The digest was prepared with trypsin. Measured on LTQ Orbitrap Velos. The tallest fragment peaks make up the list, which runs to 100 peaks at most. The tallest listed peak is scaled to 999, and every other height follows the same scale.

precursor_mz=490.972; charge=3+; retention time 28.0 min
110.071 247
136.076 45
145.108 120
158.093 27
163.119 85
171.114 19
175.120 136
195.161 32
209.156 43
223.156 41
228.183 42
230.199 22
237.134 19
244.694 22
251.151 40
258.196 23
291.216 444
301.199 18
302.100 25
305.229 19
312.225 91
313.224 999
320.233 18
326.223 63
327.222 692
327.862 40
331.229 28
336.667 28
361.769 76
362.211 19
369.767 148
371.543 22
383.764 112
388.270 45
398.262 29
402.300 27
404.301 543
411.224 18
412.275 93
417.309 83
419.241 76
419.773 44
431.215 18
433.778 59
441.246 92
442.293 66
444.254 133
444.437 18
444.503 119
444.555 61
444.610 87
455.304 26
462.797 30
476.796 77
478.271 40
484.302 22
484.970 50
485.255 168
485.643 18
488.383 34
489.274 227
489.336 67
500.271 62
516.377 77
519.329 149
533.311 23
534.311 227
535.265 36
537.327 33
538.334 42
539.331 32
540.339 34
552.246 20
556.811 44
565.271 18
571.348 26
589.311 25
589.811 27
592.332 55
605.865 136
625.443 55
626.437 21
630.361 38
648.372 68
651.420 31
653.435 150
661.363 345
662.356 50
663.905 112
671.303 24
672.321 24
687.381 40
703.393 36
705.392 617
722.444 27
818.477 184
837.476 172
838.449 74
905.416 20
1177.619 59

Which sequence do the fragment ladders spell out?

Taking the precursor at m/z 490.972 with its charge of 3+, we get a neutral mass of 1469.894 Da.

y series (read from the C-terminus; start 19.018, water plus a proton):
y1 291.216: +272.198 = K(+144.10)
y2 404.301: +113.085 = L/I
y3 519.329: +115.028 = D
y4 648.372: +129.043 = E
y5 705.392: +57.020 = G
y6 818.477: +113.085 = L/I
From: last y ion; to: whole peptide (MH+); difference: 652.42 = residues left unassigned

b series, read from the N-terminus, beginning at a proton (1.007):
b1 417.309: +416.302 = K(+144.10) with the terminal +144.10
b2 516.377: +99.068 = V
b3 653.435: +137.058 = H

The match is the peptide (+144.10)-K(+144.10)VHLGEDLK(+144.10). Its calculated mass is 1469.893 Da. The steps do not tell L from I, so the letters chosen there are not shown by the ladders.

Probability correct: 99%
Ion assignments:
mz,ion
291.216,y1+
404.301,y2+
519.329,y3+
648.372,y4+
705.392,y5+
818.477,y6+
478.271,y7++
417.309,b1+
209.156,b1++
516.377,b2+
653.435,b3+
327.222,b3++
383.764,b4++
412.275,b5++
476.796,b6++
534.311,b7++
630.361,y4-H2O+
687.381,y5-H2O+
488.383,a2+
625.443,a3+
484.970,precursor-H2O+++
171.114,int(LG)
223.156,int(HL-CO)
237.134,int(VH)
251.151,int(HL)
302.100,int(GED)
110.071,imm(H)
145.108,intact tag
626.437,a3+ M+1